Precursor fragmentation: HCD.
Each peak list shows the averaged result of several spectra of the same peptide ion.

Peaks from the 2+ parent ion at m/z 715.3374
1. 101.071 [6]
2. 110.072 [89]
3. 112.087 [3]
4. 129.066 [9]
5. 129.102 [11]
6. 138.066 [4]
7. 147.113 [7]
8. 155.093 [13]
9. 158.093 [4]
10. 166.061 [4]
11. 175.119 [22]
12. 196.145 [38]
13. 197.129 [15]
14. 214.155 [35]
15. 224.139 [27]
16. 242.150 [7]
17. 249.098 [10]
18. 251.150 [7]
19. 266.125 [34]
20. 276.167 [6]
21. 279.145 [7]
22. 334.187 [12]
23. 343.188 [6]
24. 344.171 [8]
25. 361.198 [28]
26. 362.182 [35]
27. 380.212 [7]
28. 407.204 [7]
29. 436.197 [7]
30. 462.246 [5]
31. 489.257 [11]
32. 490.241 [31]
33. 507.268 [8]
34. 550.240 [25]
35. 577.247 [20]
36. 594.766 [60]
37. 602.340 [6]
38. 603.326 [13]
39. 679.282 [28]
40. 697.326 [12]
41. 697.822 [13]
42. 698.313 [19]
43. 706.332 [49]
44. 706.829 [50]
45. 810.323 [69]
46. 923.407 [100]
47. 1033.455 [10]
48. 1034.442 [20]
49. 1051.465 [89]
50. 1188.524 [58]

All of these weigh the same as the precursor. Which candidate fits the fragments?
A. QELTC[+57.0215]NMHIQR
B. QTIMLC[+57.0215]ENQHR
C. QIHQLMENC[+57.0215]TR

QIHQLMENC[+57.0215]TR, choice C.

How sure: 99%
Peaks accounted for: y1 = 175.119; y2 = 276.167; y3 = 436.197; y4 = 550.240; y5 = 679.282; y6 = 810.323; y7 = 923.407; y8 = 1051.465; y9 = 1188.524; y9^2 = 594.766; b2 = 242.150; b4 = 507.268; y1-NH3 = 158.093; y8-H2O = 1033.455; y8-NH3 = 1034.442; b2-H2O = 224.139; b3-H2O = 361.198; b3-NH3 = 362.182; b4-H2O = 489.257; b4-NH3 = 490.241; b5-H2O = 602.340; b5-NH3 = 603.326; a1 = 101.071; a2 = 214.155; precursor-H2O^2 = 706.332; precursor-NH3^2 = 706.829; IH internal = 251.150; HQ internal = 266.125; Imm-H = 110.072; Imm-R-NH3 = 112.087